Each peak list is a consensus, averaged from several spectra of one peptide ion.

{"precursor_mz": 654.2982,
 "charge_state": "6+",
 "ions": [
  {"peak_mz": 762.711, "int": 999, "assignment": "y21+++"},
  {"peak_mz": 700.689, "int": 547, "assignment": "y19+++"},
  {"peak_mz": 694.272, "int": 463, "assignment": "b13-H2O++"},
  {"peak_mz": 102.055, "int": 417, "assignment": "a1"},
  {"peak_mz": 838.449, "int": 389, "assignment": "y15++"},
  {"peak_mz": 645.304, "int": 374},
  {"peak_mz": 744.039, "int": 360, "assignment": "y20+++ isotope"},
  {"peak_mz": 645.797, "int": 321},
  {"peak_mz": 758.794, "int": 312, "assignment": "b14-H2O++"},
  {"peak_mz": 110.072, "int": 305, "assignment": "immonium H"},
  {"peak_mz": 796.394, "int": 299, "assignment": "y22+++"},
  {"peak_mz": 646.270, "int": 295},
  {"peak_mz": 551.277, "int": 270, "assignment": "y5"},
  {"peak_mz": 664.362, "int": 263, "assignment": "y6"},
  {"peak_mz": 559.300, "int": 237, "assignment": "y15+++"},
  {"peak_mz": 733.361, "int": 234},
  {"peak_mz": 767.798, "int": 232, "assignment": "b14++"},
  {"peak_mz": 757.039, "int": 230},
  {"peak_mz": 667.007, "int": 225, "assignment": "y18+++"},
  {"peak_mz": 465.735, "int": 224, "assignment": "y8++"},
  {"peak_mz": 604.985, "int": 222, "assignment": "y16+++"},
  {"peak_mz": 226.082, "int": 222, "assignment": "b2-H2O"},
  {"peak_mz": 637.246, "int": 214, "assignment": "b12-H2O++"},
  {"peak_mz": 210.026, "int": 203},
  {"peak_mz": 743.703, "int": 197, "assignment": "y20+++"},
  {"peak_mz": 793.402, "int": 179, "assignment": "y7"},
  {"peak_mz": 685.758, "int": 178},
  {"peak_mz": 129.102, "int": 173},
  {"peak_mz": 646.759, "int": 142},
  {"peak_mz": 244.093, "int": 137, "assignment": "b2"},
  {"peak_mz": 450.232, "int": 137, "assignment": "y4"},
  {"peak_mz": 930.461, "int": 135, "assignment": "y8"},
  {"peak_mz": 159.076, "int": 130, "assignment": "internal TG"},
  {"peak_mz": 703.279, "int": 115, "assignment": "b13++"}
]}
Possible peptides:
  ENTGGNQHHNSDNETGETADHPIKVNGHHEITSTSR	90%
Formula: C157H242N56O63 | Calculated monoisotopic mass: 3919.7454 Da | Cleavages seen: 14 of 35 | Residues whose order the peaks leave open: E1-N2, T3-N13, A19-D20, P22-H28, S33-R36

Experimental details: The sample was obtained from Escherichia coli. The experiment used HCD for fragmentation.